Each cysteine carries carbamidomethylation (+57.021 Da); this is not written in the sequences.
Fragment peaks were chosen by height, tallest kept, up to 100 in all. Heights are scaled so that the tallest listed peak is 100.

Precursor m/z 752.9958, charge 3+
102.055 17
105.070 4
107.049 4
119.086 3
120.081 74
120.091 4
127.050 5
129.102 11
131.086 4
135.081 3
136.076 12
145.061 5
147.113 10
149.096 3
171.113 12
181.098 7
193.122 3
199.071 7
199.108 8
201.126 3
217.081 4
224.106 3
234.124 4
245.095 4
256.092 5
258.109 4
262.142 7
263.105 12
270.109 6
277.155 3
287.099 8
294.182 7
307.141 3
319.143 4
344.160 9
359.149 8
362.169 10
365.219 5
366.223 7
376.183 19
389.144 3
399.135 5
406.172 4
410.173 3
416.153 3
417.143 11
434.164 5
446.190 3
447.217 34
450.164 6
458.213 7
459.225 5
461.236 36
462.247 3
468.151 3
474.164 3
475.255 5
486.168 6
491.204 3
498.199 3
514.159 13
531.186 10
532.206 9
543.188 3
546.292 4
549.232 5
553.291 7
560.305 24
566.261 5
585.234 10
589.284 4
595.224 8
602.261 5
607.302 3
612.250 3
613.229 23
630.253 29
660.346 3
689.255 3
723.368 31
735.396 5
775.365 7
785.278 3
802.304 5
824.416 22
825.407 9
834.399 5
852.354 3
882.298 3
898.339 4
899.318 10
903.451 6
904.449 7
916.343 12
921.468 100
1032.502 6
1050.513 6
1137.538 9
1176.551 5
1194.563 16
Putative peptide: DGPM[Oxidation]NVN[Deamidated]GNFGSEPTYLANDK
Match probability: 0.90
Mods: oxidation on M4 and deamidation on N7
Monoisotopic mass: 2255.9641 Da
Explained intensity: 75%
Cleavages seen: 17 of 20
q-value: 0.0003
Observed mass: 2255.966 Da
Residues the ladder does not order: D1-P3, N7-G8
Peak identities:
147.11: y1
262.14: y2
376.18: y3
447.22: y4
560.31: y5
723.37: y6
824.42: y7
921.47: y8
461.24: y8 2+
1050.51: y9
1137.54: y10
1194.56: y11
270.11: b3
417.14: b4
531.19: b5
630.25: b6
802.30: b8
916.34: b9
129.10: y1-H2O
903.45: y8-H2O
904.45: y8-NH3
1032.50: y9-H2O
1176.55: y11-H2O
399.14: b4-H2O
514.16: b5-NH3
566.26: b6-CH4SO
612.25: b6-H2O
613.23: b6-NH3
785.28: b8-NH3
852.35: b9-CH4SO
898.34: b9-H2O
899.32: b9-NH3
145.06: a2
602.26: a6
171.11: int(PT-CO)
181.10: int(PT-H2O)
199.07: int(SE-H2O)
199.11: int(PT)
217.08: int(SE)
245.10: int(PM[Oxidation])
277.16: int(YL)
287.10: int(N[Deamidated]GN)
344.16: int(PTY-H2O)
362.17: int(PTY)
406.17: int(NFGS)
434.16: int(N[Deamidated]GNF)
475.26: int(PTYL)
546.29: int(PTYLA)
102.06: imm E
120.08: imm F
136.08: imm Y

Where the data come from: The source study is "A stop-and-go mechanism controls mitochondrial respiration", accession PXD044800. The material is from Saccharomyces cerevisiae. The sample: material: mitochondria. Digestion: trypsin. Instrument = Orbitrap Exploris 480.